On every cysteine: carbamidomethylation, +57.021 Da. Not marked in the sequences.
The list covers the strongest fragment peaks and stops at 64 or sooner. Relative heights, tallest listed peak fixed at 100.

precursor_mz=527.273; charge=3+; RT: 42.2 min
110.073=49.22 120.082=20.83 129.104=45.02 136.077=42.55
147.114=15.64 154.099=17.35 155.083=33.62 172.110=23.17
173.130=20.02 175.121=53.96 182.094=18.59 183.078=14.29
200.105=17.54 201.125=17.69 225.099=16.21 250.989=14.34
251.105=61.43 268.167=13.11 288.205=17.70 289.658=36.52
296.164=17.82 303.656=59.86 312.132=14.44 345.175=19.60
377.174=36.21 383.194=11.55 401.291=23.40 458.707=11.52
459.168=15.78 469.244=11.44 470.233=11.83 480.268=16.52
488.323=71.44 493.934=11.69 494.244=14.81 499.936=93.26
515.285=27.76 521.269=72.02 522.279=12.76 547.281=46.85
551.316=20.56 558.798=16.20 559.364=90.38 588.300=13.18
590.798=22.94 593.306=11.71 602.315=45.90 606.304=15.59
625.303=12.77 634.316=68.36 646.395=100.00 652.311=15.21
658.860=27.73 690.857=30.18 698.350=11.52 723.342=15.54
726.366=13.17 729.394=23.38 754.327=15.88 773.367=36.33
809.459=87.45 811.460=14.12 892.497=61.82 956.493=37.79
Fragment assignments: y1 at 175.121, y2 at 288.205, y3 at 401.291, y4 at 488.323, y5 at 559.364, y6 at 646.395, y7 at 809.459, y8 at 956.493, y9^2+ at 547.281, y10^2+ at 590.798, y11^2+ at 634.316, y12^2+ at 690.857, b2 at 200.105, y8-64 at 892.497, y9-64^2+ at 515.285, y10-64^2+ at 558.798, y11-64^2+ at 602.315, y11-18^2+ at 625.303, y12-64^2+ at 658.860, b2-18 at 182.094, b2-17 at 183.078, b3-17 at 296.164, b4-17 at 383.194, b5-18 at 469.244, b5-17 at 470.233, b6-18 at 606.304, b6-18^2+ at 303.656, b7-17 at 754.327, b7-18^2+ at 377.174, b8-18^2+ at 458.707, a2 at 172.110, parent-18^3+ at 521.269, int. LS-28 at 173.130, int. LS at 201.125, int. SH at 225.099, int. YS at 251.105, int. SSH at 312.132, int. SSHM[+15.9949] at 459.168, imm H at 110.073, imm Y at 136.077
Best match: QALSSHM[+15.9949]YSASLLR
Estimated confidence: very strong
Modified residues: oxidation on M7 | Explained intensity: 72% | Source protein: Mitotic checkpoint serine/threonine-protein kinase BUB1 (BUB1, O43683) | Protein positions: 664-677 | Measured neutral mass: 1578.797 Da | Order taken from the database: Q1-A2

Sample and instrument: Derived from Homo sapiens. Digestion of the proteins employed trypsin. Method used for fragmentation: HCD.